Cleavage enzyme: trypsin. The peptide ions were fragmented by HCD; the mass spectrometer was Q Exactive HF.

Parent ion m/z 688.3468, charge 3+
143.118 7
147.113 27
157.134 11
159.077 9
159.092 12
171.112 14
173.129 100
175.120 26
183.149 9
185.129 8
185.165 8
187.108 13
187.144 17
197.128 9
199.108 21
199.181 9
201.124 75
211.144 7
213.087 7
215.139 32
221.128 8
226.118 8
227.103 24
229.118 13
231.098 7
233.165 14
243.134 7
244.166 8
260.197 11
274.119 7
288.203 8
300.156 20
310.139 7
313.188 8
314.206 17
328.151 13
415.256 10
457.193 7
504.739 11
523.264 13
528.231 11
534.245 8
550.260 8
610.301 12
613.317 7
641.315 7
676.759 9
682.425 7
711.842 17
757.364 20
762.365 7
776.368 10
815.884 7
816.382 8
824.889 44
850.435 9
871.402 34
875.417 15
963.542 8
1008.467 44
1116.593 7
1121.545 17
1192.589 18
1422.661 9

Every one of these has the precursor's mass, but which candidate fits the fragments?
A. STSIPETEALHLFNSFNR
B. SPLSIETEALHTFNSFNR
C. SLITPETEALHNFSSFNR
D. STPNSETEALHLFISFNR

Choice C, SLITPETEALHNFSSFNR. b and y ion matches: 2 for A, 2 for B, 16 for C and 2 for D.

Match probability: 99%
Ions assigned:
a2 173.129
b2 201.124
y14(2+) 824.889
y8 1008.467
y7 871.402
int(IT) 215.139
y1 175.120
int(PE) 227.103
int(TP) 199.108
y6 757.364
y10 1192.589
y9 1121.545
int(IT-28) 187.144
b3 314.206
y12(2+) 711.842
y15(2+) 875.417
int(TP-28) 171.112
int(TPE) 328.151
y4 523.264
y5 610.301
y8(2+) 504.739
int(AL-28) 157.134
int(PETEA) 528.231
b4 415.256
y13(2+) 776.368
int(IT-18) 197.128
int(AL) 185.129
y14-17(2+) 816.382
int(ET-18) 213.087
b14-17(2+) 762.365
int(PETE) 457.193
int(TPE-18) 310.139
int(PETEAL) 641.315
int(ET) 231.098
y14-18(2+) 815.884